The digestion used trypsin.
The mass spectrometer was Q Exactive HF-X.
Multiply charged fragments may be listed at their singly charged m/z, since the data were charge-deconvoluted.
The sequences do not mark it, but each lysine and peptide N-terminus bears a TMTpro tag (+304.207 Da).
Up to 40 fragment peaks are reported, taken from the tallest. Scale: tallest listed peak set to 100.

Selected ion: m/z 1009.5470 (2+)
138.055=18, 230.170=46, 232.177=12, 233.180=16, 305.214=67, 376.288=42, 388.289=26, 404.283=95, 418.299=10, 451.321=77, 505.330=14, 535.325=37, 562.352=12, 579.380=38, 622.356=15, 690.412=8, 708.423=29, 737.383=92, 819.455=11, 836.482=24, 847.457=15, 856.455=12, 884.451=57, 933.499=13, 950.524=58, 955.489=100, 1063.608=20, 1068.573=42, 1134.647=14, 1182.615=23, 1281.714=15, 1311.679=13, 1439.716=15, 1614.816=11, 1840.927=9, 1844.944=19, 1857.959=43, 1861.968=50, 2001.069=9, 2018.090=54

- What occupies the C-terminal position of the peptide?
  It is lysine (K).

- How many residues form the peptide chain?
  Residue count: 12.

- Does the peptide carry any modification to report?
  The answer is no.

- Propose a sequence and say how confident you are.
  - VMSDFAINQEQK (0.99)

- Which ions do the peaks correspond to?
  305.21 (whole tag); 376.29 (a1); 404.28 (b1); 451.32 (y1); 535.33 (b2); 562.35 (y2-NH3); 579.38 (y2); 622.36 (b3); 690.41 (y3-H2O); 708.42 (y3); 737.38 (b4); 819.46 (y4-NH3); 836.48 (y4); 856.46 (a5); 884.45 (b5); 933.50 (y5-NH3); 950.52 (y5); 955.49 (b6); 1063.61 (y6); 1068.57 (b7); 1134.65 (y7); 1182.62 (b8); 1281.71 (y8); 1439.72 (b10); 1614.82 (y11); 2018.09 (precursor)

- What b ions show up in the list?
  b1, b2, b3, b4, b5, b6, b7, b8 and b10.

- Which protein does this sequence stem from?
  Small ribosomal subunit protein mS39 (PTCD3, Q96EY7), residues 649 to 660.